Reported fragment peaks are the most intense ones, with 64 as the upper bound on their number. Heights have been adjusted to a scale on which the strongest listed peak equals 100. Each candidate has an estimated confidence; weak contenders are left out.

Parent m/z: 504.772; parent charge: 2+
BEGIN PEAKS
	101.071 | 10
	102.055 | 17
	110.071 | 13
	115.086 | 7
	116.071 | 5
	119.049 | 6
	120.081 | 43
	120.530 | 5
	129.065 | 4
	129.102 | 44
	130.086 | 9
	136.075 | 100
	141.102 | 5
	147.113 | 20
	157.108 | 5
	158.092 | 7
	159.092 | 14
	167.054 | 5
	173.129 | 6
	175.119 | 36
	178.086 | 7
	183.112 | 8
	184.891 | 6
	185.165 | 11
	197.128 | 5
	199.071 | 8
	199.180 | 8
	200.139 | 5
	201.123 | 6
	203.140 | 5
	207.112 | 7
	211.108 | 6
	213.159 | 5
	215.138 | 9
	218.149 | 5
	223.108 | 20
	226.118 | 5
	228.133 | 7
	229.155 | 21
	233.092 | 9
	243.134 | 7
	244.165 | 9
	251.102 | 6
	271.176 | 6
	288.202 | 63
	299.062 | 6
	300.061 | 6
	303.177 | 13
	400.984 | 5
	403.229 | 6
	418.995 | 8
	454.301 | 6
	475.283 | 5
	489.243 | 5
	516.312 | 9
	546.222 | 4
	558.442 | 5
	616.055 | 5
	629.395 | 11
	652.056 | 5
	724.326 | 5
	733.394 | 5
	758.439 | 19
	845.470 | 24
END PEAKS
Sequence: YSEILDLR (almost certain, 99%)
Modifications: none
Molecular formula: C45H73N11O15
Monoisotopic mass: 1007.5288 Da
Bonds covered: 7 of 7
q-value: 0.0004
From protein: DNA-directed RNA polymerase I subunit RPA1 (Polr1a, O35134)
Species: Mus musculus
Precursor neutral mass: 1007.529 Da
Order taken from the database: none
Fragment matches: [(102.055, "imm E"), (136.075, "imm Y"), (157.108, "y1-H2O"), (158.092, "y1-NH3"), (175.119, "y1"), (215.138, "int EI-CO"), (223.108, "a2"), (233.092, "b2-H2O"), (243.134, "int EI"), (251.102, "b2"), (271.176, "y2-NH3"), (288.202, "y2"), (403.229, "y3"), (516.312, "y4"), (629.395, "y5"), (758.439, "y6"), (845.470, "y7")]

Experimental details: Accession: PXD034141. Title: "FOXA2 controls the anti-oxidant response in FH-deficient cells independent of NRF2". The biological material was derived from Mus musculus. Sample conditions: strain: Fh1fl/fl cell line; material: cells; genotype: wild type (Fh1 floxed); time: 48 hours culture; extract: RIME immunoprecipitation, on-bead tryptic digest. Digestion protease: trypsin. Spectra were recorded on Q Exactive HF using HCD fragmentation.